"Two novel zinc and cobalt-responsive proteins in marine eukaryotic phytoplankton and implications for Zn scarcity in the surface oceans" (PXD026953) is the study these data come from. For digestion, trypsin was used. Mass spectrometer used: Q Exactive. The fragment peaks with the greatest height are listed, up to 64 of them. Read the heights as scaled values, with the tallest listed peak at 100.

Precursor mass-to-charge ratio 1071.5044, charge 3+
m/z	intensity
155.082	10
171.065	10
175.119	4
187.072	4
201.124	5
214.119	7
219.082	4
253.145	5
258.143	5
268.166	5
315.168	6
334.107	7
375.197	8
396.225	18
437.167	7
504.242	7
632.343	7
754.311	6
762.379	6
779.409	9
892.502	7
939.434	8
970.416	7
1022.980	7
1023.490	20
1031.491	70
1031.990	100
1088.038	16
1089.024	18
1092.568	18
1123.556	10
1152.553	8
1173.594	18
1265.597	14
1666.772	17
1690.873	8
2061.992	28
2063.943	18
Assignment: GGVTGYDM(+15.99)AVALPGLQSGEEGDAELFKENNK, fairly high
Monoisotopic mass: 3211.4979 Da | Backbone bonds with an ion: 12 of 30 | Neutral mass: 3211.491 Da | Residues the ladder does not order: G1-V3, G5-V10, P13-Q16, S17-D22, A23-E24, N29-K31
Marked peaks: 155.082 internal PG, 187.072 internal GE, 201.124 internal VT, 214.119 b3, 219.082 internal M(+15.99)A, 268.166 internal LPG, 315.168 b4, 334.107 internal DM(+15.99)A, 375.197 y3, 396.225 internal PGLQ, 437.167 internal TGYD, 504.242 y4, 632.343 y5, 762.379 y6-NH3, 779.409 y6, 892.502 y7, 1022.980 y19-NH3^2, 1031.491 y19^2, 1031.990 y19^2 13C, 1088.038 y20^2, 1092.568 y9, 1123.556 y21^2, 1666.772 y15, 2061.992 y19